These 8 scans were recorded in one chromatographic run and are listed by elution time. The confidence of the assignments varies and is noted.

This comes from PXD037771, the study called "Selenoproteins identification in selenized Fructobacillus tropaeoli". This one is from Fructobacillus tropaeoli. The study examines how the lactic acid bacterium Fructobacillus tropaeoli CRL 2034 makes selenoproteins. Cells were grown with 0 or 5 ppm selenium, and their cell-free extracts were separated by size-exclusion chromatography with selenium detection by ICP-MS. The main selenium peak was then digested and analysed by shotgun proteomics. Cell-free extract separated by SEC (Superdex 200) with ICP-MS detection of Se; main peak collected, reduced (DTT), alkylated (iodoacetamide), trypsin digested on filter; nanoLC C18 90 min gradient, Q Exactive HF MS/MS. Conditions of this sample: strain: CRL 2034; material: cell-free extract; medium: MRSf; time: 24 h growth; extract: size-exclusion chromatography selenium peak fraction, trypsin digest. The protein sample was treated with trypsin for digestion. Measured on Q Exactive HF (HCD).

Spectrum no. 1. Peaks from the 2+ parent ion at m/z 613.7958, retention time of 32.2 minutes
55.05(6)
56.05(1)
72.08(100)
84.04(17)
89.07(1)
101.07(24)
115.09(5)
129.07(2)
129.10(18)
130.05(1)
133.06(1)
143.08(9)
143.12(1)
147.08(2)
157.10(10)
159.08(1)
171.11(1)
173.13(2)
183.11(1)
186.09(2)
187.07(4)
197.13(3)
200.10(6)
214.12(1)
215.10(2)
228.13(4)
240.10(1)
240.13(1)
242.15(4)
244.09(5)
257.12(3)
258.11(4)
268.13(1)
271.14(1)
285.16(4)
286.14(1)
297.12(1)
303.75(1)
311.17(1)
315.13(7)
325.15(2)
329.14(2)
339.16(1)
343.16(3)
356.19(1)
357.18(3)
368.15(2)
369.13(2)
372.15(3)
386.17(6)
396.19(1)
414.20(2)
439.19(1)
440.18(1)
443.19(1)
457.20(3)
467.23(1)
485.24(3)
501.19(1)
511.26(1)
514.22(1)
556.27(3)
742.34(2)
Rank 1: QDAVAAFKDDF, 0.35
Explained peaks:
72.08  immonium V
84.04  immonium Q-NH3
101.07  a1
115.09  AA-CO internal
143.08  AA internal
143.12  AV-CO internal
159.08  DA-CO internal
171.11  AV internal
187.07  DA internal
242.15  AVA internal
244.09  b2
286.14  DAV internal
297.12  b3-H2O
315.13  b3
357.18  DAVA internal
396.19  b4-H2O
414.20  b4
467.23  b5-H2O
485.24  b5
556.27  b6
742.34  y6

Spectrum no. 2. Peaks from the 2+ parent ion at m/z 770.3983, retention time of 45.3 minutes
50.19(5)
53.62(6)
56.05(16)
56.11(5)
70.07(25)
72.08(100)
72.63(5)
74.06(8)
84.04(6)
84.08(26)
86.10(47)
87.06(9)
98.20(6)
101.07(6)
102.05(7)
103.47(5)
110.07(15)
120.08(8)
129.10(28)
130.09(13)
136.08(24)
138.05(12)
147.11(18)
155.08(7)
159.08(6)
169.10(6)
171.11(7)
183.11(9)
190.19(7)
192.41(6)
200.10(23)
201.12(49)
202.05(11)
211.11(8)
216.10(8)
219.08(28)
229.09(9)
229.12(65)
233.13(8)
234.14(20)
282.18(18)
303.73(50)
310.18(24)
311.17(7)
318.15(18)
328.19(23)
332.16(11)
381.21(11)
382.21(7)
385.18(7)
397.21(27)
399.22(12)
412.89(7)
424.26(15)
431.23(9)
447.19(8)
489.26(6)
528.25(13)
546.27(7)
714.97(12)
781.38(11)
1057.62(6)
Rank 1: EVVAM[+15.9949]IVGNNVYSK at M+1, 0.99
PTMs: oxidation on M5 | Chemical formula: C67H111N17O22S | Calculated monoisotopic mass: 1537.7810 Da | Order taken from the database: E1-V2, M5-V7, G8-V11
Explained peaks:
72.08  immonium V
84.04  immonium E-H2O
84.08  immonium K-NH3
86.10  immonium L/I
87.06  immonium N
102.05  a1
129.10  y1-H2O
130.09  y1-NH3
136.08  immonium Y
147.11  y1
171.11  VA internal
201.12  a2
211.11  b2-H2O
219.08  AM[+15.9949] internal
229.09  NN internal
229.12  b2
234.14  y2
310.18  b3-H2O
318.15  VAM[+15.9949] internal
328.19  b3
332.16  AM[+15.9949]I internal
381.21  b4-H2O
385.18  VGNN internal
397.21  y3
399.22  b4
431.23  VAM[+15.9949]I internal
528.25  b5-H2O
781.38  y7

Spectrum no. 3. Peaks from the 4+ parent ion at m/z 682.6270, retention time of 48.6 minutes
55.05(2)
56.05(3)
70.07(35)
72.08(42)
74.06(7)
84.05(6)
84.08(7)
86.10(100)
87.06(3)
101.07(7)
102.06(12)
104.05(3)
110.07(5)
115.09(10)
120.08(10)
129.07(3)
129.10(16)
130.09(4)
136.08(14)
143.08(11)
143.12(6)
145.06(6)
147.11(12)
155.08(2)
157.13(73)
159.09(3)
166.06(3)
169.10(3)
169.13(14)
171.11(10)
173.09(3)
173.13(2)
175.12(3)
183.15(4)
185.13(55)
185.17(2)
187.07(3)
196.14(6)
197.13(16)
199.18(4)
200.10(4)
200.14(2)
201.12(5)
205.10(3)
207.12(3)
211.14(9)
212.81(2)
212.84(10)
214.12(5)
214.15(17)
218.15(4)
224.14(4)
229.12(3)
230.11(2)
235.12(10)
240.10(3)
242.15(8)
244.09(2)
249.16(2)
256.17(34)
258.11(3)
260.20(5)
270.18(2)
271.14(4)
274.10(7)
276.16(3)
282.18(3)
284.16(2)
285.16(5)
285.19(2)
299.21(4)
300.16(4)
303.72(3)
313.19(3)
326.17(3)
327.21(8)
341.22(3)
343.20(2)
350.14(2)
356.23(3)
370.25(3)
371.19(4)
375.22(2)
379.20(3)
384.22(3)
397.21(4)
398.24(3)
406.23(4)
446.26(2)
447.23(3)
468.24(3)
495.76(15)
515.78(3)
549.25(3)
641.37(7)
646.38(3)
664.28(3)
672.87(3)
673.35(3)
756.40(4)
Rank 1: no peptide assigned

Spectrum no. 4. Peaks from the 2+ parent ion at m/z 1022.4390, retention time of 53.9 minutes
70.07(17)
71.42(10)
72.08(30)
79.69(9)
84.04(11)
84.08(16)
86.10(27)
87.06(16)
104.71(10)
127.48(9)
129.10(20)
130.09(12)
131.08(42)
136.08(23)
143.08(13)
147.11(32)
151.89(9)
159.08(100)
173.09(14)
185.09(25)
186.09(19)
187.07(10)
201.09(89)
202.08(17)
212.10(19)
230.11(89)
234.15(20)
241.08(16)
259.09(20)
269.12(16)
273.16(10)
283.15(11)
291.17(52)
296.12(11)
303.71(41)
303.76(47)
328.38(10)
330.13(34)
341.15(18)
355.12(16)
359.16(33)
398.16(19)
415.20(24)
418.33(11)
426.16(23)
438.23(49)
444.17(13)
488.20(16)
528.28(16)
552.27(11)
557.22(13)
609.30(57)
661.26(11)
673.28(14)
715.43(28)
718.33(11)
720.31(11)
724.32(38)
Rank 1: SAAEENATMEWVDGNFGSK at M+1, 0.90; alternatively SAAEEN[+0.9840]ATMEWVDGNFGSK, 0.05
PTMs: none | Chemical formula: C86H127N23O33S | Calculated monoisotopic mass: 2041.8687 Da | Order taken from the database: S1-A2, N6-A7, T8-V12
Explained peaks (first sequence):
72.08  immonium V
84.04  immonium E-H2O
84.08  immonium K-NH3
87.06  immonium N
129.10  y1-H2O
130.09  y1-NH3
131.08  a2
143.08  AA internal
147.11  y1
159.08  b2
173.09  AT internal
186.09  NA internal
201.09  AE internal
212.10  b3-H2O
230.11  b3
234.15  y2
241.08  EE-H2O internal
259.09  EE internal
273.16  y3-H2O
291.17  y3
330.13  AEE internal
341.15  b4-H2O
359.16  b4
415.20  EWV internal
438.23  y4
444.17  AEEN internal
488.20  b5
552.27  y5
609.30  y6
673.28  b7
724.32  y7

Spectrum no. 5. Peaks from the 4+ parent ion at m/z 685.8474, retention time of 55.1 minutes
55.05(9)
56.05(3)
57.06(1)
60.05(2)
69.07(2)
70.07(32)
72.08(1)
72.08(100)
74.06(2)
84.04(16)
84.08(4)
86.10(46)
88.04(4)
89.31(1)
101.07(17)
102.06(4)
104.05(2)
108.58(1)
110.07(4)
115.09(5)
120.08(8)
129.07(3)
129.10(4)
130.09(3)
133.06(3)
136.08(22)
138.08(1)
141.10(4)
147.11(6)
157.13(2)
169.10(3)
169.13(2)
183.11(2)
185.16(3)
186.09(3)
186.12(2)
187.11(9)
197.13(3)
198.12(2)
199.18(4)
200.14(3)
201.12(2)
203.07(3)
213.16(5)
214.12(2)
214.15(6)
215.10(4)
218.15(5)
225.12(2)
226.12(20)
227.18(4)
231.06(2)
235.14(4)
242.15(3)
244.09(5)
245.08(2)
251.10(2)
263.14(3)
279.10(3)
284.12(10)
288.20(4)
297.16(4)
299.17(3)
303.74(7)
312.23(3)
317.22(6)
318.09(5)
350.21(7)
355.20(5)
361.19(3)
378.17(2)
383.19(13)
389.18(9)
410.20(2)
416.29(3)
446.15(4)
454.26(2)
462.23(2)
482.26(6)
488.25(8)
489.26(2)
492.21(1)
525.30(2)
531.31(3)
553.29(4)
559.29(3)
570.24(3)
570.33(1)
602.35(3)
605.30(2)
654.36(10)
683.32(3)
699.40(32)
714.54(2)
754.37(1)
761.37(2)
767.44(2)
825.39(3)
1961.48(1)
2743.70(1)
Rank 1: DVAM[+15.9949]HIAAIAPQYVSDDQVPADVVAK at M+1, 0.90
PTMs: oxidation on M4 | Chemical formula: C120H191N31O40S | Calculated monoisotopic mass: 2738.3585 Da | Order taken from the database: D1-V2, A3-H5, I9-V19
Explained peaks:
60.05  immonium S
70.07  immonium P
72.08  immonium V
74.06  y1²⁺
84.04  immonium Q-NH3
84.08  immonium K-NH3
86.10  immonium L/I
88.04  a1
101.07  immonium Q
104.05  immonium M
110.07  immonium H
129.10  y1-H2O
130.09  y1-NH3
136.08  immonium Y
141.10  AP-CO internal
147.11  y1
169.10  AP internal
169.13  VP-CO internal
187.11  a2
197.13  VP internal
198.12  PQ-CO internal
200.14  y2-H2O
201.12  y2-NH3
203.07  SD internal
215.10  b2
218.15  y2
226.12  PQ internal
231.06  DD internal
235.14  YV-CO internal
244.09  DQ internal
263.14  YV internal
284.12  PAD internal
297.16  APQ internal
317.22  y3
318.09  SDD internal
350.21  y7²⁺
383.19  VPAD internal
389.18  PQY internal
416.29  y4
446.15  SDDQ internal
482.26  PADVV internal
488.25  PQYV internal
531.31  y5
570.24  b5
602.35  y6
683.32  b6
699.40  y7
754.37  b7
825.39  b8

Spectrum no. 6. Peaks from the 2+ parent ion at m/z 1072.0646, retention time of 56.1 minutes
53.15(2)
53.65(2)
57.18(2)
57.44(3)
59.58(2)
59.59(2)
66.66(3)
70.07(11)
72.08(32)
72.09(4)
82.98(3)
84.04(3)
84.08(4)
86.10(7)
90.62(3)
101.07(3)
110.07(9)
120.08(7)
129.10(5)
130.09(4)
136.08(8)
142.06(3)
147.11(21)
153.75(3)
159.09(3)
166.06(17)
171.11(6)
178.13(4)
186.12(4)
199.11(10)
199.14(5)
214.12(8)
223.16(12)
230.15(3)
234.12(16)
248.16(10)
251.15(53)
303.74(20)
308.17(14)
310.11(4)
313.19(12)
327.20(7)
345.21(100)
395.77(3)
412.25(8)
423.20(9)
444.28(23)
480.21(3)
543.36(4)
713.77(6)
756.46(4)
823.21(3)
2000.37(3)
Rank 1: LHGN[+0.9840]GYGDQFVVVNVVVPTK, 0.90
PTMs: deamidation on N4 | Chemical formula: C98H151N25O29 | Calculated monoisotopic mass: 2142.1110 Da | Order taken from the database: L1-H2, Y6-V13, N14-V15
Explained peaks:
70.07  immonium P
72.08  immonium V
84.04  immonium Q-NH3
84.08  immonium K-NH3
86.10  immonium L/I
101.07  immonium Q
110.07  immonium H
120.08  immonium F
129.10  y1-H2O
130.09  y1-NH3
136.08  immonium Y
147.11  y1
171.11  PT-CO internal
186.12  VN-CO internal
199.11  PT internal
199.14  VV internal
214.12  VN internal
223.16  a2
230.15  y2-H2O
248.16  y2
251.15  b2
308.17  b3
310.11  HGN[+0.9840] internal
313.19  VVN internal
327.20  y3-H2O
345.21  y3
412.25  VVVN internal
423.20  b4
444.28  y4
480.21  b5
543.36  y5
756.46  y7

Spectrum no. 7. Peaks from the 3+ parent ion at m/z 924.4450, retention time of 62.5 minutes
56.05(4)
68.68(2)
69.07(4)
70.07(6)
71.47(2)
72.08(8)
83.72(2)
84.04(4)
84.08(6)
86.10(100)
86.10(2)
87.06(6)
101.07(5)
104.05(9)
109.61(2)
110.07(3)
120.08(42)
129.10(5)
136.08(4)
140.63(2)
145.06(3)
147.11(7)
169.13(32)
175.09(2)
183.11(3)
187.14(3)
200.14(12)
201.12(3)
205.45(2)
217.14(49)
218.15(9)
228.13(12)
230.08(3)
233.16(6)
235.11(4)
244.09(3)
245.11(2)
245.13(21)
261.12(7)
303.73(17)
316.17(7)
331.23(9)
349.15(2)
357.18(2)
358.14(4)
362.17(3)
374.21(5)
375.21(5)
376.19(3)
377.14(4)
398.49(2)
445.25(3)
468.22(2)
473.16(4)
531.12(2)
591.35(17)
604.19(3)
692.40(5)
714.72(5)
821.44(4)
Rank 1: IMASATHFMDQNDFINIETPYLAK at M+1, 0.80
Explained peaks:
70.07  immonium P
84.04  immonium E-H2O
84.08  immonium K-NH3
86.10  immonium L/I
87.06  immonium N
101.07  immonium Q
104.05  immonium M
110.07  immonium H
120.08  immonium F
129.10  y1-H2O
136.08  immonium Y
147.11  y1
200.14  y2-H2O
201.12  y2-NH3
217.14  a2
218.15  y2
228.13  IN internal
230.08  ND internal
244.09  DQ internal
245.13  b2
261.12  PY internal
316.17  b3
331.23  y3
357.18  NIE internal
358.14  DQN internal
362.17  TPY internal
374.21  PYL internal
376.19  DFI internal
473.16  DQND internal
591.35  y5
692.40  y6
821.44  y7

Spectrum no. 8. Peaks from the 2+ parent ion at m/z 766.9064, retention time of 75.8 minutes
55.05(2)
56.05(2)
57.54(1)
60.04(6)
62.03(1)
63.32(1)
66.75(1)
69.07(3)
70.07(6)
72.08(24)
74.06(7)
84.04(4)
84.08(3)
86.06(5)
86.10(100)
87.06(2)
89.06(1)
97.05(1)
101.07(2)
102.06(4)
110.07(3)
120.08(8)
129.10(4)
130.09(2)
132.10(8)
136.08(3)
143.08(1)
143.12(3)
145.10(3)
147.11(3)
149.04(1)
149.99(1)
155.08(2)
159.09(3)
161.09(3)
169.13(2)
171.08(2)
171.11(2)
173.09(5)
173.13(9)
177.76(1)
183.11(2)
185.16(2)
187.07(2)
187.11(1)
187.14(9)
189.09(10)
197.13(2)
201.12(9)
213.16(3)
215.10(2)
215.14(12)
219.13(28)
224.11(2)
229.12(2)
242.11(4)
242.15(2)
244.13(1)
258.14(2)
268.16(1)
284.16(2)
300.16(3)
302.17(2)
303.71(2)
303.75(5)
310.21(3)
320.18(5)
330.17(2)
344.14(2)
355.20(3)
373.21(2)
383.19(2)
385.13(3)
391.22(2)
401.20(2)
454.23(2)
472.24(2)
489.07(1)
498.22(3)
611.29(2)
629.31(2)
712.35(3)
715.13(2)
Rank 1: LTLDDATIEGIATSL, 0.90
PTMs: none | Chemical formula: C66H113N15O26 | Calculated monoisotopic mass: 1531.7981 Da | Order taken from the database: L1-T2, L3-A6, T7-I11
Explained peaks:
60.04  immonium S
74.06  immonium T
84.04  immonium E-H2O
86.10  immonium L/I
102.06  immonium E
132.10  y1
143.12  GI-CO internal
145.10  AT-CO internal
155.08  AT-H2O internal
161.09  TS-CO internal
171.08  TS-H2O internal
171.11  GI internal
173.09  AT internal
187.07  DA internal
187.14  a2
189.09  TS internal
197.13  b2-H2O
201.12  y2-H2O
215.14  b2
219.13  y2
229.12  LD internal
242.15  GIA internal
300.16  IEG internal
302.17  y3-H2O
310.21  b3-H2O
320.18  y3
330.17  TLD internal
344.14  LDD internal
373.21  y4-H2O
391.22  y4
401.20  DATI internal
629.31  b6
712.35  b7-H2O